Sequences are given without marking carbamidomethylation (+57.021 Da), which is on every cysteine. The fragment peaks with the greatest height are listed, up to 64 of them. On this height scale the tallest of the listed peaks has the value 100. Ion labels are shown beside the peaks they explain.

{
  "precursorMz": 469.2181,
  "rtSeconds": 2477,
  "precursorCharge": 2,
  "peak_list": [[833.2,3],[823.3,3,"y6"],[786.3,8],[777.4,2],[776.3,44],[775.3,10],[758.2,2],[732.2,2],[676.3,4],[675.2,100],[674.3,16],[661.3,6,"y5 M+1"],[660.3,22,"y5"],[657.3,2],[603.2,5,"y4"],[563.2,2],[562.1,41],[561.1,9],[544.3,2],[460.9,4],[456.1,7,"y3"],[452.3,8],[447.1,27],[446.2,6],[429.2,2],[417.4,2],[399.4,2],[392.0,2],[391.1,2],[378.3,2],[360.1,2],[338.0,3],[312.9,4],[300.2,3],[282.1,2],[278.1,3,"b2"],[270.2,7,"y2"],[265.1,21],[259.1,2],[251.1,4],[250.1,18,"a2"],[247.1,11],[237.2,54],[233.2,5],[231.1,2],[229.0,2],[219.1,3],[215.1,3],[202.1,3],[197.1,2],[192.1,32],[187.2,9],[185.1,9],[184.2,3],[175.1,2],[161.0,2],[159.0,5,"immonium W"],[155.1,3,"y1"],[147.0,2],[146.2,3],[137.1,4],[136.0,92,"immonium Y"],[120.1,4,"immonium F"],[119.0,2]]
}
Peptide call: NYGFWDK[Label:13C(6)15N(2)]
Match confidence: 0.80
Competing matches: none of these, probability 0.20

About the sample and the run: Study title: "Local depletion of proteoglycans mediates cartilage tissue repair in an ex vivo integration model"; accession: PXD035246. Sample origin: Sus scrofa domesticus. Porcine articular cartilage explants were injured (cut) or left uninjured and cultured to study how damaged cartilage surfaces integrate. Newly synthesized proteins were labelled by pulsed SILAC (heavy arginine and lysine for 7 days after a light pre-culture) and the integration tissue was analysed by proteomics. Conditions of this sample: material: articular cartilage explant; medium: SILAC DMEM with 10% dialyzed FBS, heavy arginine and lysine. Enzymatic digestion was performed using trypsin. Setup: Orbitrap Fusion Lumos, HCD. Fragments were measured at unit resolution, so match them within 0.5 m/z.